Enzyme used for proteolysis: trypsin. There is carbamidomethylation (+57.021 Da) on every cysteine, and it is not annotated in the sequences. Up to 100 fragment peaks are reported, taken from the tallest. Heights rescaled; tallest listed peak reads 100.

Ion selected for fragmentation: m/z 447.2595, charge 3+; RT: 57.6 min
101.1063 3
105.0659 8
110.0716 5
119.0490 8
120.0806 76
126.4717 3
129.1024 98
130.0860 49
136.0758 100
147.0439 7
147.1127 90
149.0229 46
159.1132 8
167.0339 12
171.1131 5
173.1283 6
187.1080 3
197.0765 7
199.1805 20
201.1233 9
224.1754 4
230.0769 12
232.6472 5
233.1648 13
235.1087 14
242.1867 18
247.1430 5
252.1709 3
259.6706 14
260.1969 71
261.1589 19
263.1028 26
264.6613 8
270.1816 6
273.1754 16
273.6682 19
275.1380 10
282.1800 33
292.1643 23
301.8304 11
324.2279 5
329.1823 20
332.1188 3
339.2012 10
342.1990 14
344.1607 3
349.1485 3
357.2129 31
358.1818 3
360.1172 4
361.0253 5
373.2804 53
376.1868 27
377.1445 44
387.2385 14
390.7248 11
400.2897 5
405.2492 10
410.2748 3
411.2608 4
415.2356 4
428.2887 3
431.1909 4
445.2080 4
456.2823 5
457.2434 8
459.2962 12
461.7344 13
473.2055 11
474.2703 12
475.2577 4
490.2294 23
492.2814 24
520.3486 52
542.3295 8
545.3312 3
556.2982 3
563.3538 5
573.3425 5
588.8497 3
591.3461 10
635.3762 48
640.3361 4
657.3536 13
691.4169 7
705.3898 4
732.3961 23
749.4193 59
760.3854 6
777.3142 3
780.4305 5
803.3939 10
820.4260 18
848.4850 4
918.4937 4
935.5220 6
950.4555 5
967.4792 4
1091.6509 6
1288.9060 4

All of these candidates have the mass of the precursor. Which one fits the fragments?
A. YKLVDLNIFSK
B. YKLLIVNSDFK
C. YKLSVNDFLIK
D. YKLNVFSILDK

C, that is, YKLSVNDFLIK.

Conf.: confident
Peaks accounted for: 101.11 imm(K) | 120.08 imm(F) | 129.10 y1-H2O | 130.09 y1-NH3 | 136.08 imm(Y) | 147.11 y1 | 159.11 int. SV-CO | 173.13 int. LS-CO | 187.11 int. SV | 201.12 int. LS | 230.08 int. ND | 233.16 int. FL-CO | 235.11 int. DF-CO | 242.19 y2-H2O | 260.20 y2 | 261.16 int. FL | 263.10 int. DF | 275.14 b2-NH3 | 292.16 b2 | 373.28 y3 | 376.19 int. DFL | 377.14 int. NDF | 387.24 b3-H2O | 405.25 b3 | 428.29 int. KLSV | 474.27 b4-H2O | 475.26 b4-NH3 | 490.23 int. NDFL | 492.28 b4 | 520.35 y4 | 563.35 a5 | 573.34 b5-H2O | 588.85 y10²⁺ | 591.35 b5 | 635.38 y5 | 705.39 b6 | 732.40 y6-NH3 | 749.42 y6 | 803.39 b7-NH3 | 820.43 b7 | 848.49 y7 | 918.49 y8-NH3 | 935.52 y8 | 950.46 b8-NH3 | 967.48 b8